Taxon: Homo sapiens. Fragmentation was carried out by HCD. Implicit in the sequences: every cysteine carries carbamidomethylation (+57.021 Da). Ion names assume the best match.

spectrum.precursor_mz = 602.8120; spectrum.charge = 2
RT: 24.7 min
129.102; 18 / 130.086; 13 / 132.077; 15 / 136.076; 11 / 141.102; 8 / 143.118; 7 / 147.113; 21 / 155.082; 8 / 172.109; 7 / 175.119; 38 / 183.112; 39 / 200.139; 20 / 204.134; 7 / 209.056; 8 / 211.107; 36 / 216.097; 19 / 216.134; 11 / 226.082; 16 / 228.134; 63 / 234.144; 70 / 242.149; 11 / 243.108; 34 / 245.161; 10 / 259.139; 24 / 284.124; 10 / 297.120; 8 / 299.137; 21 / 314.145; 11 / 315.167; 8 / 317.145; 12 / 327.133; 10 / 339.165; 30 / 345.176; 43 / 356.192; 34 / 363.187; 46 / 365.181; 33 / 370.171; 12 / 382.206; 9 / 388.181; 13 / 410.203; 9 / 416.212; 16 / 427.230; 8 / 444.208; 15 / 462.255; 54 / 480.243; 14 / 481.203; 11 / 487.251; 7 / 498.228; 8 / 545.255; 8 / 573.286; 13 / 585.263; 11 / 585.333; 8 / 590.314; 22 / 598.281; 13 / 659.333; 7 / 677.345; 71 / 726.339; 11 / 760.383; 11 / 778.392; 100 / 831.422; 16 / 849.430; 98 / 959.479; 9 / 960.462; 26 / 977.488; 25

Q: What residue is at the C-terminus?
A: It is lysine (K).

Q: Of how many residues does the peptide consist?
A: A total of 11 residues.

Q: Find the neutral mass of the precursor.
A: Using (m/z − 1.00728) × 2, the mass is 1203.609 Da.

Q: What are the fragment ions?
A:
- y1, 147.113
- y2, 234.144
- y3, 363.187
- y4, 462.255
- y5, 590.314
- y6, 677.345
- y7, 778.392
- y8, 849.430
- y9, 977.488
- b2, 228.134
- b3, 356.192
- b4, 427.230
- y1-H2O, 129.102
- y1-NH3, 130.086
- y2-H2O, 216.134
- y3-H2O, 345.176
- y5-NH3, 573.286
- y6-H2O, 659.333
- y7-H2O, 760.383
- y8-H2O, 831.422
- y8-H2O^2, 416.212
- y9-H2O, 959.479
- y9-NH3, 960.462
- y9-H2O^2, 480.243
- b2-NH3, 211.107
- b3-NH3, 339.165
- b4-NH3, 410.203
- b6-NH3, 598.281
- b7-NH3, 726.339
- a2, 200.139
- int SQ, 216.097
- int NQ, 243.108
- int NQA, 314.145
- int SQV, 315.167
- int TSQ, 317.145
- int QATS, 388.181
- int SQVE, 444.208

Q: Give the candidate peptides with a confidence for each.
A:
1) LNQATSQVESK (0.99)